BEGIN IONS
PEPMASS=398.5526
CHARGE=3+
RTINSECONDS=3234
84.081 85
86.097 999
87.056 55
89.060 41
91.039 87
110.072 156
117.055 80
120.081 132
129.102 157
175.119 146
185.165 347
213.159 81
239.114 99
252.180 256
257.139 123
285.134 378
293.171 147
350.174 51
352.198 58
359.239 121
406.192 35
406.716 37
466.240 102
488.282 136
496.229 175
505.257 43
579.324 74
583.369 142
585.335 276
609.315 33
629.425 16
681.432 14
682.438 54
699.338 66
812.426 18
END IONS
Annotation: 86.10 (immonium L/I), 87.06 (immonium N), 110.07 (immonium H), 120.08 (immonium F), 175.12 (y1), 257.14 (a2), 285.13 (b2), 293.17 (y5²⁺), 359.24 (y3), 466.24 (b8-NH3²⁺), 488.28 (y4), 496.23 (b4), 585.34 (y5), 609.32 (b5)
What it could be:
#1 HFPNLPELAR (firm)
Molecular formula: C55H84N16O14
Bond coverage: 6 of 9
Source protein: Zinc finger protein 646 (Zfp646, Q6NV66)
Location: 16-25
Organism: Mus musculus

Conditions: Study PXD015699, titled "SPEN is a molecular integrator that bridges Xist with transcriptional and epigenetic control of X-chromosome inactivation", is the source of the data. Material from Mus musculus was analysed. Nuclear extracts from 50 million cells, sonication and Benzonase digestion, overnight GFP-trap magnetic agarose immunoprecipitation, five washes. Sample details: material: nuclear extract; extract: GFP-trap immunoprecipitate. Proteolysis: trypsin. MS instrument: Q Exactive HF-X | fragmentation: HCD.